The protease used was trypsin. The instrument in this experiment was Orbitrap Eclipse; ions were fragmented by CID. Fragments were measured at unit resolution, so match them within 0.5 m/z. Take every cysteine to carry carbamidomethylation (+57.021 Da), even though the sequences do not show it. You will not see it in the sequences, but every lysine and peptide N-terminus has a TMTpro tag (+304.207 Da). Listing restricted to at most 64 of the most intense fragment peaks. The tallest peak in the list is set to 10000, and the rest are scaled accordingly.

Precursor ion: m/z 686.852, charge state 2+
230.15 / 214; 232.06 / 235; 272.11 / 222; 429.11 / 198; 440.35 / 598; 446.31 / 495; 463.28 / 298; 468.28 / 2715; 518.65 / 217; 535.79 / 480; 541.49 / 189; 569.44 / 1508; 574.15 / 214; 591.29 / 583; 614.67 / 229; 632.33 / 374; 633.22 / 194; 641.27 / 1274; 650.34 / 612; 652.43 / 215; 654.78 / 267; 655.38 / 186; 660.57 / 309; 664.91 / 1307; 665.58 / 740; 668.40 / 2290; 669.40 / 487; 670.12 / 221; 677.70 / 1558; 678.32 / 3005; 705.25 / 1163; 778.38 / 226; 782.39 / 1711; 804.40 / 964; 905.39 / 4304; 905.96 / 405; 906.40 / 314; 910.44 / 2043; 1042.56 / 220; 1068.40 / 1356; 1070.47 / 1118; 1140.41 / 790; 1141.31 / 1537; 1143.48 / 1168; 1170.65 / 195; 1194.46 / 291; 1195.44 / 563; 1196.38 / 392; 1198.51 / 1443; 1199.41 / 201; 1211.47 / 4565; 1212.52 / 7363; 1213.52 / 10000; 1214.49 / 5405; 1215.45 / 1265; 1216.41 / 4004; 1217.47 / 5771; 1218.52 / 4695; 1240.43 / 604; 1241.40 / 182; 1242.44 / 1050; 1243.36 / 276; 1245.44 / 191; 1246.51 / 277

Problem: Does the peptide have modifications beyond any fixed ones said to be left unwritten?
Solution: None to report.

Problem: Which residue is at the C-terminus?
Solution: Residue: arginine (R).

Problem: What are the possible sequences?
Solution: {"YTVNQCQR": 0.99}

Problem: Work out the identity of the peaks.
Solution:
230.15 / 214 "unknown"; 232.06 / 235 "unknown"; 272.11 / 222 "unknown"; 429.11 / 198 "unknown"; 440.35 / 598 "a1"; 446.31 / 495 "unknown"; 463.28 / 298 "y3"; 468.28 / 2715 "b1"; 518.65 / 217 "unknown"; 535.79 / 480 "unknown"; 541.49 / 189 "unknown"; 569.44 / 1508 "b2"; 574.15 / 214 "y4-NH3"; 591.29 / 583 "y4"; 614.67 / 229 "unknown"; 632.33 / 374 "unknown"; 633.22 / 194 "unknown"; 641.27 / 1274 "unknown"; 650.34 / 612 "b3-H2O"; 652.43 / 215 "unknown"; 654.78 / 267 "unknown"; 655.38 / 186 "unknown"; 660.57 / 309 "unknown"; 664.91 / 1307 "unknown"; 665.58 / 740 "unknown"; 668.40 / 2290 "b3"; 669.40 / 487 "b3 iso1"; 670.12 / 221 "unknown"; 677.70 / 1558 "p-H2O++"; 678.32 / 3005 "unknown"; 705.25 / 1163 "y5"; 778.38 / 226 "unknown"; 782.39 / 1711 "b4"; 804.40 / 964 "y6"; 905.39 / 4304 "y7"; 905.96 / 405 "unknown"; 906.40 / 314 "unknown"; 910.44 / 2043 "b5"; 1042.56 / 220 "a6"; 1068.40 / 1356 "unknown"; 1070.47 / 1118 "b6"; 1140.41 / 790 "unknown"; 1141.31 / 1537 "unknown"; 1143.48 / 1168 "unknown"; 1170.65 / 195 "unknown"; 1194.46 / 291 "unknown"; 1195.44 / 563 "unknown"; 1196.38 / 392 "unknown"; 1198.51 / 1443 "b7"; 1199.41 / 201 "b7 iso1"; 1211.47 / 4565 "unknown"; 1212.52 / 7363 "unknown"; 1213.52 / 10000 "unknown"; 1214.49 / 5405 "unknown"; 1215.45 / 1265 "unknown"; 1216.41 / 4004 "unknown"; 1217.47 / 5771 "unknown"; 1218.52 / 4695 "unknown"; 1240.43 / 604 "unknown"; 1241.40 / 182 "unknown"; 1242.44 / 1050 "unknown"; 1243.36 / 276 "unknown"; 1245.44 / 191 "unknown"; 1246.51 / 277 "unknown"